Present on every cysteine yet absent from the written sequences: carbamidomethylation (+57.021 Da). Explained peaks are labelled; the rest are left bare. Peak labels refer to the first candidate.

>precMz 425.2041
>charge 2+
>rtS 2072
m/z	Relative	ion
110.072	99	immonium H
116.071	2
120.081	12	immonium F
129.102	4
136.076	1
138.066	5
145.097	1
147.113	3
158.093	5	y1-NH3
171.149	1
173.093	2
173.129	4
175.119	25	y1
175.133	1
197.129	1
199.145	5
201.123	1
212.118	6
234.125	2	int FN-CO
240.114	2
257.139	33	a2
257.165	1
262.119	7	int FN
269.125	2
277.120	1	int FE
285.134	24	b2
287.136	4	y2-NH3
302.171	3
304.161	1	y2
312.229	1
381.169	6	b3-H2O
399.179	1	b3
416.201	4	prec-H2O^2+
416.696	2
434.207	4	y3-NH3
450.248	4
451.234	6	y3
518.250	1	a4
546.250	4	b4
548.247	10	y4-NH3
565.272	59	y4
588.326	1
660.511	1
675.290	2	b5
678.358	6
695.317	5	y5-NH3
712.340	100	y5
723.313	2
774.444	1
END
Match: HFNFER, probability 0.98
PTMs: none | Molecular formula: C39H52N12O10 | Calculated mass: 848.3929 Da | Precursor mass error: +0.8 ppm | Share of listed intensity explained: 86% | Organism: Homo sapiens | Stretches of unproven order: none

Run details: Species of origin: Homo sapiens. Fragmentation by HCD.